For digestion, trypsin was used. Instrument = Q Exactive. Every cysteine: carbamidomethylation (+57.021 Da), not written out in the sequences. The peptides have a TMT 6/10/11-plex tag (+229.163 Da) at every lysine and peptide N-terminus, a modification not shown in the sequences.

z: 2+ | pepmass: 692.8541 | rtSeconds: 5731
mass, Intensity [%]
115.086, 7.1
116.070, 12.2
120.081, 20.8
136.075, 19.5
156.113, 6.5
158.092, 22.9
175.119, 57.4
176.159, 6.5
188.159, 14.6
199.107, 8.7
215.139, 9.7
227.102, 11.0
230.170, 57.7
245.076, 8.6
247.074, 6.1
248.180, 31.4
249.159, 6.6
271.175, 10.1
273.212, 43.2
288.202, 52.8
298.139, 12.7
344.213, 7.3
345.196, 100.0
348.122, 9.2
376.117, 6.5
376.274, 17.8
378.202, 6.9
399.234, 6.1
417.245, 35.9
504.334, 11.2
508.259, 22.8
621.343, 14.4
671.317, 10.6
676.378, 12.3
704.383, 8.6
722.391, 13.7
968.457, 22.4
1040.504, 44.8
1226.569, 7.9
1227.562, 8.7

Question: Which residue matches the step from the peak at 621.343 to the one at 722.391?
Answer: Between the peaks lies a gap of 101.048, matching threonine (T), for which the residue mass is 101.048.

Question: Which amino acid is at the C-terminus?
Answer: Residue: arginine (R).

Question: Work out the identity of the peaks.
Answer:
| m/z | ion |
|---|---|
| 175.119 | y1 +R |
| 288.202 | y2 +L |
| 417.245 | y3 +E |
| 1040.504 | y8 |
| 345.196 | b1 +N[Deamidated] |
| 508.259 | b2 +Y |
| 621.343 | b3 +I |
| 722.391 | b4 +T |
| 968.457 | b6 +MD |
| 158.092 | y1-NH3 |
| 271.175 | y2-NH3 |
| 399.234 | y3-H2O |
| 704.383 | b4-H2O |
| 215.139 | int. IT |
| 245.076 | int. DE |
| 247.074 | int. MD |
| 348.122 | int. TMD |
| 376.117 | int. MDE |
| 378.202 | int. YIT |
| 136.075 | Imm-Y |
| 230.170 | tag ion |

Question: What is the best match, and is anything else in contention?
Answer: N[Deamidated]YITMDELR
Reliability: 99%
Other contenders: nothing close

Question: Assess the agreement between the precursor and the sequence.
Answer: Against the calculated m/z of 692.8526, the error is +2.1 ppm.